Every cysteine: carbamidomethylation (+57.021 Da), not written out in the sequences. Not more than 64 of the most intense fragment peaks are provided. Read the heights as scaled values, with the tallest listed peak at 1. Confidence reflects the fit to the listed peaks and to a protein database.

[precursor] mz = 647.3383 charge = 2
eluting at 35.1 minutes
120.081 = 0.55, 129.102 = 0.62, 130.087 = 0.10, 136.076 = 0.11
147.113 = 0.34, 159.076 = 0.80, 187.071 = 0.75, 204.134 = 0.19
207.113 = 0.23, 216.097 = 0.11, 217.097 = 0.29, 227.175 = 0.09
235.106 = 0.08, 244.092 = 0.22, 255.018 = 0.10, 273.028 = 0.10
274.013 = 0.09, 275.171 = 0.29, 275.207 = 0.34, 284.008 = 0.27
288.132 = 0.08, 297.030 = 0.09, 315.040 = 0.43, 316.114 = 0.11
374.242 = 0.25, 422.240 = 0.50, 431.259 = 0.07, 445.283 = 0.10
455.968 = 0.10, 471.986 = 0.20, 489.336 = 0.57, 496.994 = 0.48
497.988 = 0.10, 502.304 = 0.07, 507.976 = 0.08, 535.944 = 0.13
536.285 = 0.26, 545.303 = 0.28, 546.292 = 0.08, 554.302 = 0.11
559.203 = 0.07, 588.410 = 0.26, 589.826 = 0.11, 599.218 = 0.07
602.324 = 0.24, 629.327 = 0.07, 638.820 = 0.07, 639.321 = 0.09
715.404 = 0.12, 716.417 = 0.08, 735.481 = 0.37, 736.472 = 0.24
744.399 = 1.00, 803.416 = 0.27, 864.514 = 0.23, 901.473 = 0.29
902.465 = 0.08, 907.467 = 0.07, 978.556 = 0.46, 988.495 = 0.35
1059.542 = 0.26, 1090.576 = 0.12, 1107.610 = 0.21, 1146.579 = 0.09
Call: N[Deamidated]AENEFVTIKK - near certain
Mods: deamidation on N1
Chemical formula: C57H92N14O20
Mass error: +0.6 ppm
Explained intensity: 44%
Protein: Keratin, type II cytoskeletal 1 (KRT1, P04264)
Residues: 279-289
Stretches of unproven order: T8-I9
Fragment ions: 159.08: a2 | 187.07: b2 | 129.10: y1-H2O | 489.34: y4 | 120.08: immonium F | 978.56: y8 | 735.48: y6 | 147.11: y1 | 275.21: y2 | 545.30: y9-H2O^2+ | 588.41: y5 | 864.51: y7 | 1107.61: y9 | 1090.58: y9-NH3 | 554.30: y9^2+ | 316.11: b3 | 589.83: y10^2+ | 130.09: y1-NH3 | 639.32: parent-NH3^2+ 13C | 559.20: b5 | 638.82: parent-NH3^2+

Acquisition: The specimen is from Homo sapiens. Fragmentation: HCD.